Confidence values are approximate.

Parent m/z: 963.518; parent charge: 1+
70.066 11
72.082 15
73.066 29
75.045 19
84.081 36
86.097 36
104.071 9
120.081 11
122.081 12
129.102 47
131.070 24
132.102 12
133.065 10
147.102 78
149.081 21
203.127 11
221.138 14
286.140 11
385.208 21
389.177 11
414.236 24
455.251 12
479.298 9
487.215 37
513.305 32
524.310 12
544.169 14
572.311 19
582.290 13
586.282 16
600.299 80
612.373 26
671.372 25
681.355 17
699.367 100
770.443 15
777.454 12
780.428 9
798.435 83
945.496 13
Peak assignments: 777.454 = y7, 487.215 = b5, 600.299 = b6 +I, 699.367 = b7 +V, 798.435 = b8 +V, 582.290 = b6-H2O, 681.355 = b7-H2O, 780.428 = b8-H2O, 671.372 = a7, 770.443 = a8, 945.496 = p-H2O, 286.140 = GDI internal, 385.208 = GDIV internal, 414.236 = KGDI internal, 72.082 = immonium V, 84.081 = immonium K-NH3, 86.097 = immonium L/I, 120.081 = immonium F
Likeliest peptide: GEKGDIVVF
How sure: 99%
Chemical formula: C44H70N10O14; Calculated monoisotopic mass: 962.5073 Da; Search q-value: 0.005; Source protein: Putative pre-mRNA-splicing factor ATP-dependent RNA helicase DHX32 (DHX32, Q7L7V1); Organism: Homo sapiens; Measured neutral mass: 962.511 Da; Order not shown by the fragments: G1-E2, K3-D5

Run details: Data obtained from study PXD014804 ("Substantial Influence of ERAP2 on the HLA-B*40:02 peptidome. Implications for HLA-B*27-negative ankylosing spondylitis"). Biological source: Homo sapiens. The sample: strain: HMy2.C1R transfected with HLA-B*40:02; material: B lymphoblastoid cells; extract: HLA class I-bound peptides (W6/32 immunoaffinity, acid elution). The peptides were measured without protease digestion. Instrument = Q Exactive; fragmentation = HCD.